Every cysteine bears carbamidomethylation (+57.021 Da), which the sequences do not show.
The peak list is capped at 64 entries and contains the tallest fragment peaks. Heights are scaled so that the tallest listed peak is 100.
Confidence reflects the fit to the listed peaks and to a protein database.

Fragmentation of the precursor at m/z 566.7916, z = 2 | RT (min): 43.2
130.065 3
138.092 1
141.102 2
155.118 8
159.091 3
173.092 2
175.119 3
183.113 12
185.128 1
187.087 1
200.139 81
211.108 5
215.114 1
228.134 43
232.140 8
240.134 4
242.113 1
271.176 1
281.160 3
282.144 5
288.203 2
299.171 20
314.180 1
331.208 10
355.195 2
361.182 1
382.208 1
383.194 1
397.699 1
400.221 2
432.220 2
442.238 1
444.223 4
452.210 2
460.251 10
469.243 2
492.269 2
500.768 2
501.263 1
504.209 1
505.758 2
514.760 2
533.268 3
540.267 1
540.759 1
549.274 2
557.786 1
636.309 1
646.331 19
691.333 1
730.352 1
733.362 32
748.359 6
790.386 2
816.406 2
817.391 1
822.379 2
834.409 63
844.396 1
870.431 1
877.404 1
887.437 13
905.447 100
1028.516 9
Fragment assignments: 159.091 immonium W | 173.092 internal AT | 175.119 y1 | 185.128 internal LA | 200.139 a2 | 211.108 b2-NH3 | 215.114 y2-NH3 | 228.134 b2 | 232.140 y2 | 271.176 a3 | 281.160 b3-H2O | 282.144 b3-NH3 | 299.171 b3 | 314.180 y3-NH3 | 331.208 y3 | 382.208 b4-H2O | 383.194 b4-NH3 | 400.221 b4 | 442.238 y4-H2O | 444.223 y8-H2O(2+) | 460.251 y4 | 469.243 b5-H2O | 500.768 y9-H2O(2+) | 504.209 internal TSWE | 557.786 parent-H2O(2+) | 646.331 y5 | 733.362 y6 | 816.406 y7-H2O | 817.391 y7-NH3 | 834.409 y7 | 887.437 y8-H2O | 905.447 y8
Proposed peptide: NLATSWEVGR
Certainty: 99%
Modified residues: none
Molecular formula: C49H77N15O16
Intensity explained: 84%
Bonds covered: 8 of 9
Protein: Coiled-coil domain-containing protein 107 (CCDC107, Q8WV48)
Residues: 238-247
Taxon: Homo sapiens
Residues whose order the peaks leave open: N1-L2

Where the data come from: Sample from Homo sapiens. Fragmentation | HCD.